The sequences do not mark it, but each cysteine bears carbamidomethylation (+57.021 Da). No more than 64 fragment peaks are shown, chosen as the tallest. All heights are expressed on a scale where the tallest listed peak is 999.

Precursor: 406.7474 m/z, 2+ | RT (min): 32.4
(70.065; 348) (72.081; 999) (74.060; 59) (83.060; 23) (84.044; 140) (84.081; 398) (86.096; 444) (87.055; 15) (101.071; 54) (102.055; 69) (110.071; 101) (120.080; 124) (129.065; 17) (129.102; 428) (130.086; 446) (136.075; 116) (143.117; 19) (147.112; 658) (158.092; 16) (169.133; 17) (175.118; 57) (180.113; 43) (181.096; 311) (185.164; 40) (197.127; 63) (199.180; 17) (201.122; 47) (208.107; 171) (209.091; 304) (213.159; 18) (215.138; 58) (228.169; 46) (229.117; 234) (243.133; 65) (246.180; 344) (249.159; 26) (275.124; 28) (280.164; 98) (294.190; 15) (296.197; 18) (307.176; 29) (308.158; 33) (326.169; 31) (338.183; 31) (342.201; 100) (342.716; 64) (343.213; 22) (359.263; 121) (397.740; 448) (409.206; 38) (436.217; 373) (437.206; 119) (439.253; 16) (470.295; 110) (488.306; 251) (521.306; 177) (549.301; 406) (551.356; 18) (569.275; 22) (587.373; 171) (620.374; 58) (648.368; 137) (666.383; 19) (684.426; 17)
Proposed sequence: QPVEIVK 99%
PTMs: none | Chemical formula: C37H65N9O11 | Calculated mass: 811.4804 Da | Mass error: -0.1 ppm | Share of listed intensity explained: 84% | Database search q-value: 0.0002 | From protein: Uncharacterized protein (MEDL_41114, A0A8S3T3F1) | Protein positions: 34-40 | Species: Mytilus edulis | Order taken from the database: none
Interpreted peaks:
(70.065; 348)(imm P) (72.081; 999)(imm V) (74.060; 59)(unknown) (83.060; 23)(unknown) (84.044; 140)(imm E-H2O) (84.081; 398)(imm K-NH3) (86.096; 444)(imm L/I) (87.055; 15)(unknown) (101.071; 54)(a1) (102.055; 69)(imm E) (110.071; 101)(unknown) (120.080; 124)(unknown) (129.065; 17)(unknown) (129.102; 428)(y1-H2O) (130.086; 446)(y1-NH3) (136.075; 116)(unknown) (143.117; 19)(unknown) (147.112; 658)(y1) (158.092; 16)(unknown) (169.133; 17)(int. PV-CO) (175.118; 57)(unknown) (180.113; 43)(unknown) (181.096; 311)(unknown) (185.164; 40)(int. IV-CO) (197.127; 63)(int. PV) (199.180; 17)(unknown) (201.122; 47)(int. VE-CO) (208.107; 171)(b2-H2O) (209.091; 304)(b2-NH3) (213.159; 18)(int. IV) (215.138; 58)(int. EI-CO) (228.169; 46)(y2-H2O) (229.117; 234)(int. VE) (243.133; 65)(int. EI) (246.180; 344)(y2) (249.159; 26)(unknown) (275.124; 28)(unknown) (280.164; 98)(unknown) (294.190; 15)(y5++) (296.197; 18)(unknown) (307.176; 29)(b3-H2O) (308.158; 33)(b3-NH3) (326.169; 31)(int. PVE) (338.183; 31)(unknown) (342.201; 100)(int. VEI) (342.716; 64)(y6++) (343.213; 22)(unknown) (359.263; 121)(y3) (397.740; 448)(parent-H2O++) (409.206; 38)(unknown) (436.217; 373)(b4-H2O) (437.206; 119)(b4-NH3) (439.253; 16)(int. PVEI) (470.295; 110)(y4-H2O) (488.306; 251)(y4) (521.306; 177)(unknown) (549.301; 406)(b5-H2O) (551.356; 18)(unknown) (569.275; 22)(unknown) (587.373; 171)(y5) (620.374; 58)(unknown) (648.368; 137)(b6-H2O) (666.383; 19)(b6) (684.426; 17)(y6)

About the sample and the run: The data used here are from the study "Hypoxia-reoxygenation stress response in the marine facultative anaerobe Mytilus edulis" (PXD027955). The sample comes from Mytilus edulis. Recorded for this sample: material: digestive gland mitochondria; extract: phosphoprotein enrichment; treatment: hypoxia-reoxygenation (10 min anoxia, 15 min reoxygenation). The enzyme used for digestion was trypsin. Instrument: Q Exactive.